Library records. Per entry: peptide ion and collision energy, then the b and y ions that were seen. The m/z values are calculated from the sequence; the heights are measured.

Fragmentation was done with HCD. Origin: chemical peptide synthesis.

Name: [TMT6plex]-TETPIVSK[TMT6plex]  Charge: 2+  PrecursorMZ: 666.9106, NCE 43
331.22 42 b1
376.28 52 y1
460.26 100 b2
463.31 74 y2
561.31 60 b3
562.38 49 y3
675.46 12 y4
771.45 38 b5
772.51 62 y5
870.51 14 b6
873.56 13 y6
957.55 4 b7
1002.60 5 y7

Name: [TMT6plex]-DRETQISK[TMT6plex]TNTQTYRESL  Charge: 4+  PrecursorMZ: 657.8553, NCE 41
132.10 46 y1
219.13 38 y2
251.15 49 b2 2+
315.67 30 b3 2+
345.20 57 b1
366.20 25 b4 2+
430.23 64 b5 2+
472.95 19 b8 3+
486.77 36 b6 2+
501.30 8 b2
504.28 23 y4
506.63 17 b9 3+
530.29 26 b7 2+
544.64 60 b10 3+
578.32 45 b11 3+
621.01 84 b12 3+
630.34 100 b3
654.69 57 b13 3+
667.34 51 y5
708.91 13 b8 2+
709.05 16 b14 3+
731.39 20 b4
762.07 21 y17 3+
768.39 89 y6
785.43 13 y11 2+
804.10 9 b16 3+
816.46 16 b10 2+
828.94 59 y12 2+
859.45 22 b5
885.48 32 y13 2+
896.45 39 y7
949.51 10 y14 2+
972.53 13 b6
997.49 46 y8
1059.56 14 b7
1111.54 36 y9
1212.59 36 y10

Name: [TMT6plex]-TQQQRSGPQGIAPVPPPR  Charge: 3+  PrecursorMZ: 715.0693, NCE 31
466.28 1 y4
662.40 1 y6
705.89 1 b11 2+
714.91 3 y14 2+
715.39 100 b4
741.40 2 b12 2+
839.47 3 b14 2+

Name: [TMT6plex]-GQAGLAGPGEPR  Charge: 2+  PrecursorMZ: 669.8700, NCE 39
175.12 19 y1
272.17 100 y2
287.19 11 b1
415.25 17 b2
486.29 9 b3
543.31 19 b4
555.29 5 y5
612.31 6 y6
656.39 26 b5
683.35 7 y7
727.43 22 b6
784.45 20 b7
796.43 1 y8
853.45 6 y9
924.49 6 y10
938.53 5 b9
1052.55 2 y11
1067.57 16 b10

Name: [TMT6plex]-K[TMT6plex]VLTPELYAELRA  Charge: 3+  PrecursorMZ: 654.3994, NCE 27
246.16 1 y2
294.22 6 b1 2+
343.75 15 b2 2+
359.24 65 y3
400.29 54 b3 2+
450.82 100 b4 2+
488.28 3 y4
531.28 18 y9 2+
559.32 7 y5
563.87 25 b6 2+
581.81 3 y10 2+
620.41 31 b7 2+
686.50 2 b2
701.94 21 b8 2+
722.38 13 y6
737.46 19 b9 2+
799.58 4 b3
801.98 53 b10 2+
835.47 9 y7
858.52 2 b11 2+
900.63 9 b4
964.51 3 y8
1061.56 29 y9
1162.61 11 y10
1275.69 3 y11
1374.76 2 y12

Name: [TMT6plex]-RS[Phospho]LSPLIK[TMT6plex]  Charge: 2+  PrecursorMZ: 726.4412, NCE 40
376.28 100 y1
386.27 47 b1
489.36 27 y2
602.44 6 y3
699.50 46 y4
786.53 18 y5
899.61 10 y6

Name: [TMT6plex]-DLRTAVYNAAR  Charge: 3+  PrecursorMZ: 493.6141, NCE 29
175.12 27 y1
246.16 1 y2
297.65 2 y5 2+
307.69 17 b3 2+
317.19 3 y3
345.20 78 b1
347.19 1 y6 2+
358.22 2 b4 2+
393.74 3 b5 2+
431.24 7 y4
443.27 7 b6 2+
458.28 2 b2
511.28 1 y9 2+
524.80 5 b7 2+
567.82 100 y10 2+
581.82 15 b8 2+
594.30 11 y5
617.34 14 b9 2+
652.86 10 b10 2+
693.37 4 y6
764.40 3 y7
865.45 4 y8

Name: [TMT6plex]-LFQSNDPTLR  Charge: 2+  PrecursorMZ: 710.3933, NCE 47
175.12 72 y1
288.20 10 y2
343.25 51 b1
389.25 3 y3
486.30 100 y4
490.32 27 b2
618.38 16 b3
705.41 5 b4
802.41 1 y7
819.46 4 b5
934.48 9 b6

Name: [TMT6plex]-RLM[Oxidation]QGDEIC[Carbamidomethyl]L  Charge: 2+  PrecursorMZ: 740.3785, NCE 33
132.10 6 y1
292.13 100 y2
386.27 8 b1
405.22 5 y3
416.24 3 b5 2+
473.75 76 b6 2+
499.36 3 b2
538.27 77 b7 2+
594.82 39 b8 2+
646.39 3 b3
674.83 40 b9 2+
774.45 2 b4
831.47 2 b5
946.50 6 b6
1075.54 28 b7
1188.62 18 b8